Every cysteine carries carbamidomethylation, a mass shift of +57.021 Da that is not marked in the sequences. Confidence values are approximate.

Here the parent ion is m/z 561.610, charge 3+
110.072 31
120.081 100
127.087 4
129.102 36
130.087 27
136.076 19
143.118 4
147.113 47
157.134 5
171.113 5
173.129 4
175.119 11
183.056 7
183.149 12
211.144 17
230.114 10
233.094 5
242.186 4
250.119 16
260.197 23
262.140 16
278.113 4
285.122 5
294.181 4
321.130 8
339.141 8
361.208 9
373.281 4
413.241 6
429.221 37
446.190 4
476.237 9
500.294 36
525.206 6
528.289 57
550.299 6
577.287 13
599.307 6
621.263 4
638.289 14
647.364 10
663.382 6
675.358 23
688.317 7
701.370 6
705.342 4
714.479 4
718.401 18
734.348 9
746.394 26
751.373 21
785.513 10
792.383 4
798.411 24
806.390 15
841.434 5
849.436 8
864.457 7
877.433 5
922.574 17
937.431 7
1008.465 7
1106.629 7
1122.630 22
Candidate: RGTNVFAMTQTDVDK
P(correct): 0.99
Modified residues: none
Intensity explained: 59%
Cleavages seen: 11 of 14
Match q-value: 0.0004
Neutral mass: 1681.808 Da
Stretches of unproven order: R1-N4
Identified fragments:
ion	m/z
immonium F	120.081
y1-H2O	129.102
y1-NH3	130.087
y1	147.113
int. TQ	230.114
int. MT	233.094
y2	262.140
y3	361.208
b4	429.221
int. TQTD	446.190
y4	476.237
a5	500.294
b5	528.289
y5	577.287
a6	647.364
b6	675.358
y6-NH3	688.317
y6	705.342
a7	718.401
b7	746.394
y7	806.390
a8	849.436
b8	877.433
y8	937.431
y9	1008.465

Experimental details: Species listed for the study: Spodoptera frugiperda and Trichoplusia ni. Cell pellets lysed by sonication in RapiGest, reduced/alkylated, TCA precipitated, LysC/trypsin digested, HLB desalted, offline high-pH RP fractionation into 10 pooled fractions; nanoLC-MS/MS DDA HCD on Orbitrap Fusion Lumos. Sample conditions: strain: Sf21; material: cells; extract: tryptic peptides, high pH reversed-phase prefractionated; method: MaxQuant Andromeda peak list, HCD FTMS. The peptides come from proteins digested with trypsin. Charge deconvolution was applied to those fragments whose charge was readable.